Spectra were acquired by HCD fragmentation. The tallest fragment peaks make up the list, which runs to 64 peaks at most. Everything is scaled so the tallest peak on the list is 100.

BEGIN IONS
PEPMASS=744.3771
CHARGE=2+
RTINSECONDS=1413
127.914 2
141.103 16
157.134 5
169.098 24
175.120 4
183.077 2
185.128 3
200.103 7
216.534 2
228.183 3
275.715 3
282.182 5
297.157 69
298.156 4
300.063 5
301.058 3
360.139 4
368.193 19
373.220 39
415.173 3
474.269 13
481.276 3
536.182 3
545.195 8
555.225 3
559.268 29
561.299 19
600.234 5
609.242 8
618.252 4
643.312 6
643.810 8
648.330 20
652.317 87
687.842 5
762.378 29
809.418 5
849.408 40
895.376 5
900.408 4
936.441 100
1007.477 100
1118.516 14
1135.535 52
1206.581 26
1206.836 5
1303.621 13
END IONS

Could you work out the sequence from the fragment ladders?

The 2+ precursor at m/z 744.3771 corresponds to a neutral mass of 1486.740 Da.

y ladder as read from the C-terminus, with water plus a proton (19.018) as the base:
y1 175.120: +156.102 = R
y3 373.220: +198.100 = a gap that could be P + T
y4 474.269: +101.049 = T
y5 561.299: +87.030 = S
y6 648.330: +87.031 = S
y7 762.378: +114.048 = N
y8 849.408: +87.030 = S
y9 936.441: +87.033 = S
y10 1007.477: +71.036 = A
y11 1135.535: +128.058 = Q
y12 1206.581: +71.046 = A
y13 1303.621: +97.040 = P
Difference between MH+ and the last y ion: 184.13 = a gap that could be A + L/I

Reading the b ions from the N-terminus, with a proton (1.007) as the start:
b2 185.128: +184.121 = a gap that could be A + L/I
b3 282.182: +97.054 = P
b5 481.276: +199.094 = a gap that could be A + Q

Together the steps give [184.121 Da]PAQASSNSST[198.100 Da]R, with each open stretch written as its mass.

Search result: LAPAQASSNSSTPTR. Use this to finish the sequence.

LA weighs 184.121, for the gap of 184.121.
PT weighs 198.100, for the gap of 198.100.
Whole peptide: calculated 1486.738 Da, measured 1486.740.

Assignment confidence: 0.99
Assigned peaks:
m/z 141.103: int AP-CO
m/z 157.134: a2
m/z 169.098: int AP
m/z 175.120: y1
m/z 185.128: b2
m/z 200.103: int AQ
m/z 282.182: b3
m/z 297.157: int PAQ
m/z 368.193: int APAQ
m/z 373.220: y3
m/z 474.269: y4
m/z 481.276: b5
m/z 559.268: y11-H2O²⁺
m/z 561.299: y5
m/z 643.312: y13-H2O²⁺
m/z 643.810: y13-NH3²⁺
m/z 648.330: y6
m/z 652.317: y13²⁺
m/z 687.842: y14²⁺
m/z 762.378: y7
m/z 849.408: y8
m/z 936.441: y9
m/z 1007.477: y10
m/z 1118.516: y11-NH3
m/z 1135.535: y11
m/z 1206.581: y12
m/z 1303.621: y13